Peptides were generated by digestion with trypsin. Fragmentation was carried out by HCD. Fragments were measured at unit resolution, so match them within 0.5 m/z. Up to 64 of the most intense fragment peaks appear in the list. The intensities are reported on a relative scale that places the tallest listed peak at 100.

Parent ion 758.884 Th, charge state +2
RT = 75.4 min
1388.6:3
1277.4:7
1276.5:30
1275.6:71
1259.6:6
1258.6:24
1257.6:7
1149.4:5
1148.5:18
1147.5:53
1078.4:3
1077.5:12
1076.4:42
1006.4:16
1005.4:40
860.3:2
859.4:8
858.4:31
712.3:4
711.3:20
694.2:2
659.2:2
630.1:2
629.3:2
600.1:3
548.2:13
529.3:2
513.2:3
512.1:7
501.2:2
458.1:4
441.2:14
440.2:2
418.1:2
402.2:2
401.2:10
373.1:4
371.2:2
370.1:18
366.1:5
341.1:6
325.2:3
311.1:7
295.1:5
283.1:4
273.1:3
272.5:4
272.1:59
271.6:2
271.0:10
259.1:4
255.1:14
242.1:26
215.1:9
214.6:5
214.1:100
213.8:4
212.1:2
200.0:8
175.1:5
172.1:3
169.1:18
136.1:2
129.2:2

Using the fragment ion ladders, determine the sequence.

Precursor neutral mass is 1515.753 Da (m/z 758.884, charge state 2+).

y series, C-terminal end first, starting from the mass of water plus a proton (19.018):
y1 175.1: +156.1 = R
y2 272.1: +97.0 = P
y3 401.2: +129.1 = E
y4 548.2: +147.0 = F
y5 711.3: +163.1 = Y
y6 858.4: +147.1 = F
y7 1005.4: +147.0 = F
y8 1076.4: +71.0 = A
y9 1147.5: +71.1 = A
y10 1275.6: +128.1 = K/Q
y11 1388.6: +113.0 = L/I
From the end of the y ladder to the whole peptide (MH+): 128.2 = A with the terminal +57.02

b ladder, read from the N-terminal end, beginning with a proton (1.007):
b2 242.1: +241.1 = possibly K/Q + L/I (order not shown)
b3 370.1: +128.0 = K/Q
b4 441.2: +71.1 = A
b5 512.1: +70.9 = A
b6 659.2: +147.1 = F

Match: (cam)-AIQAAFFYFEPR, calculated mass 1515.751 Da. Note that the steps do not separate L from I or K from Q.

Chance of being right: 0.90
Ions assigned:
ion	m/z
y1	175.1
y2	272.1
y3	401.2
y4	548.2
y5	711.3
y6	858.4
y7	1005.4
y8	1076.4
y9	1147.5
y10	1275.6
y11	1388.6
b2	242.1
b3	370.1
b4	441.2
b5	512.1
b6	659.2
y2-NH3	255.1
y5-NH3	694.2
y10-H2O	1257.6
y10-NH3	1258.6
a2	214.1
immonium Y	136.1
b3 isotope	371.2
y3 isotope	402.2
y5 isotope	712.3
y6 isotope	859.4
y7 isotope	1006.4
y8 isotope	1077.5
y9 isotope	1148.5
y10-NH3 isotope	1259.6
y10 isotope	1276.5